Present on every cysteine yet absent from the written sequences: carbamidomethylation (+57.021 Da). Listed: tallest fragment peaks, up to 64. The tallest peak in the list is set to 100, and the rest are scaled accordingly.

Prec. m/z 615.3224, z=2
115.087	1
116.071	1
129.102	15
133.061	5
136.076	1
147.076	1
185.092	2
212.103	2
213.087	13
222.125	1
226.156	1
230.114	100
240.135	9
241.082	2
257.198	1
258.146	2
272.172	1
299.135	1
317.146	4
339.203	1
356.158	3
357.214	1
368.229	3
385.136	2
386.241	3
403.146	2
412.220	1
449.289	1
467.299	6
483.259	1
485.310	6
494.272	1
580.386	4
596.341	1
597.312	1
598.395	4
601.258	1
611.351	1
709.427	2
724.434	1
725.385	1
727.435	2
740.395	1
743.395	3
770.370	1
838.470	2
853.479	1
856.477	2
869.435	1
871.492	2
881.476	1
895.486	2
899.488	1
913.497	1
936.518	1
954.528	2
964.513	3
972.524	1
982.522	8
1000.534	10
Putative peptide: EKKVIEEGSPN - near certain, 99%
Formula: C52H88N14O20
Error: +0.3 ppm
Matched intensity: 77%
Cleavages seen: 9 of 10
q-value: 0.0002
Protein: SHSP domain-containing protein (CELE_Y55F3BR.6, A0A1I6CMC9)
Location: 88-98
Organism: Caenorhabditis elegans
Precursor neutral mass: 1228.630 Da
Order not fixed by the main ion series: E1-K2
Ions assigned: y1+ (133.061); internal SP (185.092); y2-H2O+ (212.103); y2-NH3+ (213.087); y2+ (230.114); b2-H2O+ (240.135); internal KK (257.198); b2+ (258.146); y3-H2O+ (299.135); y3+ (317.146); y4-H2O+ (356.158); b3-H2O+ (368.229); b3+ (386.241); internal EEGS (403.146); b4-H2O+ (467.299); b4+ (485.310); b5-H2O+ (580.386); b5+ (598.395); b6-H2O+ (709.427); b6+ (727.435); b7-H2O+ (838.470); b7+ (856.477); b8-H2O+ (895.486); b8+ (913.497); b9-H2O+ (982.522); b9+ (1000.534)

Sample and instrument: Sample: Caenorhabditis elegans. Proteins were cut into peptides with chymotrypsin.